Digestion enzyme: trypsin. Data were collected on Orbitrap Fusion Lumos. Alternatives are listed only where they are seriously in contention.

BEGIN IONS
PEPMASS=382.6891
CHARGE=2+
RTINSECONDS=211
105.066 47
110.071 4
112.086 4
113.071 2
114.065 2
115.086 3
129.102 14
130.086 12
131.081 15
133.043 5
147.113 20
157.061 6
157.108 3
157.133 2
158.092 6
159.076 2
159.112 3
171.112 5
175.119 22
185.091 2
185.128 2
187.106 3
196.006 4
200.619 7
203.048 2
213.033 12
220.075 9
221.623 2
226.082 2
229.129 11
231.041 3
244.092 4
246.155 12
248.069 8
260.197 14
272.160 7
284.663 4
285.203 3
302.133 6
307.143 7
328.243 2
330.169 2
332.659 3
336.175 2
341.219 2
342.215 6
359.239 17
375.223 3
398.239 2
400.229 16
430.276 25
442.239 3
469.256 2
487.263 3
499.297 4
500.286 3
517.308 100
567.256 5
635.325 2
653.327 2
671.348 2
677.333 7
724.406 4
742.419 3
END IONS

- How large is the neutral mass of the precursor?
  From (m/z − 1.00728) × 2 we get 763.364 Da.

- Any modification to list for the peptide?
  Yes, the peptide has carbamidomethylation on C2.

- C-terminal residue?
  Residue: arginine (R).

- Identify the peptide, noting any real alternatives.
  {"SC[Carbamidomethyl]SALAR": "99%"}

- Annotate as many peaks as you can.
  * 175.119 = y1
* 246.155 = y2
* 359.239 = y3
* 430.276 = y4
* 517.308 = y5
* 677.333 = y6
* 248.069 = b2
* 157.108 = y1-18
* 158.092 = y1-17
* 229.129 = y2-17
* 342.215 = y3-17
* 499.297 = y5-18
* 500.286 = y5-17
* 330.169 = y6-18(2+)
* 220.075 = a2
* 131.081 = int SA-28
* 157.133 = int AL-28
* 159.076 = int SA
* 185.128 = int AL
* 272.160 = int SAL
* 112.086 = imm. R-17
* 133.043 = imm. C(cam)